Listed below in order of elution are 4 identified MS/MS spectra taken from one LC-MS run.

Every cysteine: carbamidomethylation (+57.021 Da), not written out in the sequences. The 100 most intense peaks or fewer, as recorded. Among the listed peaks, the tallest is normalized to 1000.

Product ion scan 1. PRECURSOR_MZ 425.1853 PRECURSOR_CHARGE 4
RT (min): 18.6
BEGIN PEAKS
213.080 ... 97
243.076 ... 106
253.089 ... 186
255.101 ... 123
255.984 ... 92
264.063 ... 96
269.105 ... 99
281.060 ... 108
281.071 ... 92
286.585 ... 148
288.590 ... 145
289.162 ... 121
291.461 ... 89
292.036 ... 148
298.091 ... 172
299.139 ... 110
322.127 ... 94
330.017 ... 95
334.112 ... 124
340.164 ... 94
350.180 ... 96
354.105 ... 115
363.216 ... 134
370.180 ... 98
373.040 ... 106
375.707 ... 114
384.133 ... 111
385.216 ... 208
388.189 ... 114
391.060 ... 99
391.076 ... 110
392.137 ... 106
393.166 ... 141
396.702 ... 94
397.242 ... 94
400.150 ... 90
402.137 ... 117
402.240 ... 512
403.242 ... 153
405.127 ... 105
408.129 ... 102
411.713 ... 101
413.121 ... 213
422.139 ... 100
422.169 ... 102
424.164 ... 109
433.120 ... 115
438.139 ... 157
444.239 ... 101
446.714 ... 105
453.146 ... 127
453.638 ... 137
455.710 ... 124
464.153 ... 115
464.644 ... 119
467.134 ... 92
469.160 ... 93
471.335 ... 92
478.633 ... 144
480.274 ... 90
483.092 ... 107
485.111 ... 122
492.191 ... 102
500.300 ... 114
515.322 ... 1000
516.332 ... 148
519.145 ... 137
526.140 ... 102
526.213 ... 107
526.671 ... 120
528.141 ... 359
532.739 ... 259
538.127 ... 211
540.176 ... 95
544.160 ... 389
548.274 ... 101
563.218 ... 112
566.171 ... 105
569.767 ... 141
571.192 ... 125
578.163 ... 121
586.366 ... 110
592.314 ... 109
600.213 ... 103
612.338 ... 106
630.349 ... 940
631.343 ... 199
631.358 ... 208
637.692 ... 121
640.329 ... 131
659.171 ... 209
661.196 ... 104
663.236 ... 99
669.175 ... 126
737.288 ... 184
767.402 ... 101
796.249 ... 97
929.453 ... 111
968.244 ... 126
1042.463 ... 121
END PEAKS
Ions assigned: [(289.162, "y2+"), (385.216, "y3-NH3+"), (402.240, "y3+"), (403.242, "y3+ isotope"), (413.121, "int. DCH"), (455.710, "y7-NH3++"), (515.322, "y4+"), (528.141, "int. DCHD"), (544.160, "int. CHMD"), (612.338, "y5-H2O+"), (630.349, "y5+"), (631.358, "y5+ isotope"), (767.402, "y6+"), (1042.463, "y8+")]
Top candidate: NLCHMDCHDLLNR, probability 99%
Matched intensity: 31%

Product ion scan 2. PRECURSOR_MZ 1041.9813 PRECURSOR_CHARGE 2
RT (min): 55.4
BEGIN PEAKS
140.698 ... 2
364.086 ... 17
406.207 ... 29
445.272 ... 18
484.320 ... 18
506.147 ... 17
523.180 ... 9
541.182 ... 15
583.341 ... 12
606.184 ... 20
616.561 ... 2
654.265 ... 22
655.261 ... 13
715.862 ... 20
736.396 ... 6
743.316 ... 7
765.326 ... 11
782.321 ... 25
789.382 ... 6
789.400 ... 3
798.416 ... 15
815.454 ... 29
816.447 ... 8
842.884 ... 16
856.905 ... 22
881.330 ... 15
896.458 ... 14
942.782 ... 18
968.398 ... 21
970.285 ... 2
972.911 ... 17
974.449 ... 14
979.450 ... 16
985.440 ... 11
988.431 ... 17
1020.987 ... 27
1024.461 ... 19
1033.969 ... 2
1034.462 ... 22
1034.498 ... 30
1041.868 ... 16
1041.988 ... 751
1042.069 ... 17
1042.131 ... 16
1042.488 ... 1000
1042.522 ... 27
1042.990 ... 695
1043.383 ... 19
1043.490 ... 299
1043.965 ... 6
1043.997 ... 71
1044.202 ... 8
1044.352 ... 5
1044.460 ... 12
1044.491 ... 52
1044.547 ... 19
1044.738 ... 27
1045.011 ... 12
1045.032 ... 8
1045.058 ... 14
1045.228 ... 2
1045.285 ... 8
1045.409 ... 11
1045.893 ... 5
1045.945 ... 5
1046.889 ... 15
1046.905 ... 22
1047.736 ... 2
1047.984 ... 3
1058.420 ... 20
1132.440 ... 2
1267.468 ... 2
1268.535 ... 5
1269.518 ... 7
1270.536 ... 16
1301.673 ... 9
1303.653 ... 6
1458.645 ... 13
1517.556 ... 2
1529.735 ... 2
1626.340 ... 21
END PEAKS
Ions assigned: [(445.272, "y4+"), (541.182, "b5+"), (654.265, "b6+"), (782.321, "b7+"), (815.454, "y7+"), (968.398, "b8+"), (1041.988, "prec++"), (1042.488, "prec++ isotope"), (1042.990, "prec++ 2nd isotope"), (1043.490, "prec++ 3rd isotope")]
Top candidate: [Gln->pyro-Glu]-QQADDLQWYHQELGQLK, probability 90%
Matched intensity: 74%

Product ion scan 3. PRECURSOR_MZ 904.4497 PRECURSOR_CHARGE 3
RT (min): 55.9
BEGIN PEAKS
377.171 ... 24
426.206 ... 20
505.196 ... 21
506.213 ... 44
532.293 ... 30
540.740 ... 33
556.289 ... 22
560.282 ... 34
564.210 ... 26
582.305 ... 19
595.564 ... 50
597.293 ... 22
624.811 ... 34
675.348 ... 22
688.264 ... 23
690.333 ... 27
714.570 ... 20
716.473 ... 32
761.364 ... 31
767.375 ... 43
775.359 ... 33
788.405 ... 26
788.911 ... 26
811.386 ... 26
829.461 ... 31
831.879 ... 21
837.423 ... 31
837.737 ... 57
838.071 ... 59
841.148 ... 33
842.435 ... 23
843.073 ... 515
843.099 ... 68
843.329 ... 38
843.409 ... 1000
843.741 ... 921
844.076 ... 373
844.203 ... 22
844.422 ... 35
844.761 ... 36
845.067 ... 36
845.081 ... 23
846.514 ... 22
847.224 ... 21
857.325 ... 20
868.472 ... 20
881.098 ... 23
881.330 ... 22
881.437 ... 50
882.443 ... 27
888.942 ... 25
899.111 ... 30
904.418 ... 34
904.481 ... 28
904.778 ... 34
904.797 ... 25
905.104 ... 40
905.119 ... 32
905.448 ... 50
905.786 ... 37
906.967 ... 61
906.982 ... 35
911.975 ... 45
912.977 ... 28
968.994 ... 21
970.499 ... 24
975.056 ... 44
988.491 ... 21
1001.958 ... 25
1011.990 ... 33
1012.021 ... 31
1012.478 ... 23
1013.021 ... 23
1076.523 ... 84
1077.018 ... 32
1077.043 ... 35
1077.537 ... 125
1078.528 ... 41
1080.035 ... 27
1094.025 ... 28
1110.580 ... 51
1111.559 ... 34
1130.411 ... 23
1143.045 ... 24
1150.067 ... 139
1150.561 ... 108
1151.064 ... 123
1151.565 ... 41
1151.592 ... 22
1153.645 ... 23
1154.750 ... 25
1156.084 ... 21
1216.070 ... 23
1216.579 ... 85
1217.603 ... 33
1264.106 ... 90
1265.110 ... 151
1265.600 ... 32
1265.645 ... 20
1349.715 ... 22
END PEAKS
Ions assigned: [(532.293, "a5+"), (560.282, "b5+"), (788.405, "y14++"), (788.911, "y14++ isotope"), (843.073, "y22+++"), (843.409, "y22+++ isotope"), (843.741, "y22+++ 2nd isotope"), (844.076, "y22+++ 3rd isotope"), (868.472, "y7+"), (1011.990, "b19-NH3++"), (1012.021, "y18++"), (1076.523, "y19++"), (1077.018, "y19++ isotope"), (1094.025, "b20++"), (1110.580, "y10+"), (1150.067, "y20++"), (1150.561, "y20++ isotope"), (1151.064, "y20++ 2nd isotope"), (1151.565, "y20++ 3rd isotope"), (1264.106, "y22++")]
Top candidate: ALPMFESNFVQVTHQGGPVFVNHR, probability 90%
Matched intensity: 58%

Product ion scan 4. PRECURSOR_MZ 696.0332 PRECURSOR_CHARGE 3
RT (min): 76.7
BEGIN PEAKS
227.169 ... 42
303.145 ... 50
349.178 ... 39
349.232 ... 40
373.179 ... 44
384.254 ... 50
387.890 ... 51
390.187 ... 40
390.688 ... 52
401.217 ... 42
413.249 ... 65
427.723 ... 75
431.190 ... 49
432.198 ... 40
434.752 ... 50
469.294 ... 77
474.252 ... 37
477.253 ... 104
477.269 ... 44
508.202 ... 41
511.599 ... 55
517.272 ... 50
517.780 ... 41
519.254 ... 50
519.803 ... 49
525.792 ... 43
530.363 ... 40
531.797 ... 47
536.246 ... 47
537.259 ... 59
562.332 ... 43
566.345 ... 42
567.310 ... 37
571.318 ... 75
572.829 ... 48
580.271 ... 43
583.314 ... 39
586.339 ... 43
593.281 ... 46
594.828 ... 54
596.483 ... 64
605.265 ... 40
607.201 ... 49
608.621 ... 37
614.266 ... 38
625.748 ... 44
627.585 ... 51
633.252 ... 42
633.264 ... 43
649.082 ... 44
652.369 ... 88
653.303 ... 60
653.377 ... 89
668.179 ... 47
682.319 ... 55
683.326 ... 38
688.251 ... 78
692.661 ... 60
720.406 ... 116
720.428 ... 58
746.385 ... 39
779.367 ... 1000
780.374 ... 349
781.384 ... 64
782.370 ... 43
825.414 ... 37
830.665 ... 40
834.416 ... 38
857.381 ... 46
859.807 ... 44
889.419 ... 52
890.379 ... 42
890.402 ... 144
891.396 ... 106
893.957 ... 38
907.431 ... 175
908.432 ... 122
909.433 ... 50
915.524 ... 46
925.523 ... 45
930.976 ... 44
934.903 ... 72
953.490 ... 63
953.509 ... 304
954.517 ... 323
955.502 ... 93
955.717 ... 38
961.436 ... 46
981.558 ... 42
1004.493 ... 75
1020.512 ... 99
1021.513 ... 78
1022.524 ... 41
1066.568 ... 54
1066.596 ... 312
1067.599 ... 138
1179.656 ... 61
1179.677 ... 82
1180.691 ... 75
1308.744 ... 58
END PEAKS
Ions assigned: [(390.187, "y7++"), (401.217, "int. VGPF"), (431.190, "int. PFAD"), (477.269, "b10++"), (567.310, "y10++"), (633.264, "int. PFADAM"), (652.369, "b7+"), (682.319, "y6+"), (683.326, "y6+ isotope"), (746.385, "y14++"), (779.367, "y7+"), (780.374, "y7+ isotope"), (889.419, "y8-H2O+"), (890.402, "y8-NH3+"), (893.957, "y17-NH3++"), (907.431, "y8+"), (908.432, "y8+ isotope"), (909.433, "y8+ 2nd isotope"), (925.523, "a10+"), (953.509, "b10+"), (954.517, "b10+ isotope"), (1020.512, "y9+"), (1021.513, "y9+ isotope"), (1022.524, "y9+ 2nd isotope"), (1066.596, "b11+"), (1067.599, "b11+ isotope"), (1179.677, "b12+")]
Top candidate: KGPNVVGPFGLLQPFADAMK, probability 90%
Matched intensity: 49%

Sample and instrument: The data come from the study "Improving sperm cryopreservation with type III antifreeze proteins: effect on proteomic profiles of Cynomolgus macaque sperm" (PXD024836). Sample conditions: organism: Macaca fascicularis; material: sperm. enzyme=trypsin. The peptides were measured on timsTOF Pro.